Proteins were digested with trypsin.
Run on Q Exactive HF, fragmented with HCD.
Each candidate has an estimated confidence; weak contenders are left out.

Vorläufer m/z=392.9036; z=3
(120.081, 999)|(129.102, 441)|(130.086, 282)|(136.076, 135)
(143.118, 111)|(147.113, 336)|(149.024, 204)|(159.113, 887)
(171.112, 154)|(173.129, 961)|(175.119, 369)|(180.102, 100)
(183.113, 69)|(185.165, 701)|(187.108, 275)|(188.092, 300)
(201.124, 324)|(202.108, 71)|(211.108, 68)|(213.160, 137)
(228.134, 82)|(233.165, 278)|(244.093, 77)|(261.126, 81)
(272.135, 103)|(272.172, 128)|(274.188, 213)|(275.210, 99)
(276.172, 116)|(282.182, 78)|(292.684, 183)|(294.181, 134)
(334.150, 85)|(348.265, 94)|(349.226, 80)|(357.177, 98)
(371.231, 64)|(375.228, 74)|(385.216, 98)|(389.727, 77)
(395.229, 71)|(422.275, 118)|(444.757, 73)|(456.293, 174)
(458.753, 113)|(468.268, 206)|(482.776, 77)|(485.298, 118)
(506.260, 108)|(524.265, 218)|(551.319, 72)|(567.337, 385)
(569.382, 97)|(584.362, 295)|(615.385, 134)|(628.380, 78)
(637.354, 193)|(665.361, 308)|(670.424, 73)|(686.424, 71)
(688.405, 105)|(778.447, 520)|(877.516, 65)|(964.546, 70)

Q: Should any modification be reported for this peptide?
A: No, none to report.

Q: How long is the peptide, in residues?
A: The peptide has 10 residues.

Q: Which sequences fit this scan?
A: LVSVINEFKK
Reliability: almost certain, 99%

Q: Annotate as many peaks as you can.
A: 120.081 [F immonium]; 129.102 [y_1-H2O]; 130.086 [y_1-NH3]; 147.113 [y_1]; 185.165 [a_2]; 213.160 [b_2]; 275.210 [y_2]; 282.182 [b_3-H2O]; 357.177 [INE internal]; 389.727 [y_6 2+]; 422.275 [y_3]; 482.776 [y_8 2+]; 551.319 [y_4]; 665.361 [y_5]; 778.447 [y_6]; 877.516 [y_7]; 964.546 [y_8]

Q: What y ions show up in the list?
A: y1, y2, y3, y4, y5, y6, y7 and y8.

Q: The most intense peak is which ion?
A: The ion F immonium accounts for m/z 120.081: the immonium ion of phenylalanine.

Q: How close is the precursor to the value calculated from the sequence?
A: Error in ppm: -2.1 (calculated m/z 392.9044).

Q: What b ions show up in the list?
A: b2.